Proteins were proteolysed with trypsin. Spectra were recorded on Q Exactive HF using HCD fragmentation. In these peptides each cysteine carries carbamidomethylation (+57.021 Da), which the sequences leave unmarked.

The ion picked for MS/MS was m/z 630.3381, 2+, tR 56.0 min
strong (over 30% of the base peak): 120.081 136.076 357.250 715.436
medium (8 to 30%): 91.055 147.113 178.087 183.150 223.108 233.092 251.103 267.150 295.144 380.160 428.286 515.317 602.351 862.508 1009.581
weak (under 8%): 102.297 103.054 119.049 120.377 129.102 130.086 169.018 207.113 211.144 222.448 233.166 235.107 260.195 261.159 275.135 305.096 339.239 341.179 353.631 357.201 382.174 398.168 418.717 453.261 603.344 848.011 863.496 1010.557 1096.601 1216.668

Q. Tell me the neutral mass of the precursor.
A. 1258.662 Da, where the mass equals 2 times (m/z − 1.00728).

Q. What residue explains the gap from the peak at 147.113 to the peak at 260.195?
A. The two peaks differ by 113.082; this matches leucine or isoleucine (L/I), residue mass 113.084.

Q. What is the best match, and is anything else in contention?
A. YSFFLSSAPLK (99%)

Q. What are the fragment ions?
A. 147.113 = y1 | 260.195 = y2 | 357.250 = y3 | 428.286 = y4 | 515.317 = y5 | 602.351 = y6 | 715.436 = y7 | 862.508 = y8 | 1009.581 = y9 | 1096.601 = y10 | 251.103 = b2 | 398.168 = b3 | 129.102 = y1-18 | 130.086 = y1-17 | 339.239 = y3-18 | 233.092 = b2-18 | 380.160 = b3-18 | 223.108 = a2 | 183.150 = int(PL-28) | 207.113 = int(SF-28) | 211.144 = int(PL) | 233.166 = int(FL-28) | 235.107 = int(SF) | 261.159 = int(FL) | 267.150 = int(FF-28) | 295.144 = int(FF) | 382.174 = int(SFF) | 120.081 = imm F | 136.076 = imm Y

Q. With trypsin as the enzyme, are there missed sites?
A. There are none.

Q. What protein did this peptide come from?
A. Cyclase (SMACR_03917, A0A8S9A343), residues 317 to 327.

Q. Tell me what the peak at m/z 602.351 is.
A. It is y6 at m/z 602.351: the last 6 residues (SSAPLK), charge 1+.

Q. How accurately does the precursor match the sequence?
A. Calculation gives m/z 630.3372, hence an error of +1.5 ppm.